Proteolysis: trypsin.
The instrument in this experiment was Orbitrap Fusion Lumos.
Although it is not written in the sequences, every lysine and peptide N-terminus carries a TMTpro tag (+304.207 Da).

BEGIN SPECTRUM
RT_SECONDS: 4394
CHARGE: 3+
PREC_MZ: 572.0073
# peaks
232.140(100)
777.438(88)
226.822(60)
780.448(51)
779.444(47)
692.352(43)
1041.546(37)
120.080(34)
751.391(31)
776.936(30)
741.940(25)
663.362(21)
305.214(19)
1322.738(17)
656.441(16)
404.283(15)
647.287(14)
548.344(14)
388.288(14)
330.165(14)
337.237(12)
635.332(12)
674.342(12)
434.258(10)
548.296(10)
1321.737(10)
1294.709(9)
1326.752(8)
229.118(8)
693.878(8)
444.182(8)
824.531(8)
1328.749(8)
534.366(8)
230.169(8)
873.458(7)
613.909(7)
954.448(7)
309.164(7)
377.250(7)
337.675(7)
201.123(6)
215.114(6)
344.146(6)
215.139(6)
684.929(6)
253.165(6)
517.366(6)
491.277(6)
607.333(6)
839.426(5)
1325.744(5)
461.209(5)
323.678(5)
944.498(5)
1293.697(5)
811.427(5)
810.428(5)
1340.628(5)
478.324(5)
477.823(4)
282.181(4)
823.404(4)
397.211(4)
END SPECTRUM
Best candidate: VLRPAILWNDGR (confidence 0.99)
Modified residues: only the fixed ones
Elemental formula: C72[13C]7H129N21[15N]2O19
Monoisotopic mass: 1713.0011 Da
Error: -0.6 ppm
Intensity explained: 32%
Bond coverage: 9 of 11
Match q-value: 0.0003
Peak labels:
232.140	y2+ +GR
461.209	y4+ +ND
647.287	y5+ +W
873.458	y7+ +IL
944.498	y8+ +A
1041.546	y9+ +P
404.283	b1+ +V
517.366	b2+ +L
337.237	b3++ +R
477.823	b6++ +PAI
534.366	b7++ +L
741.940	b10++ +WND
215.114	y2-NH3+
444.182	y4-NH3+
1293.697	y11-NH3+
656.441	b3-NH3+
377.250	b4-NH3++
824.531	b5-NH3+
282.181	int PAI
305.214	cleaved tag
478.324	b6++ isotope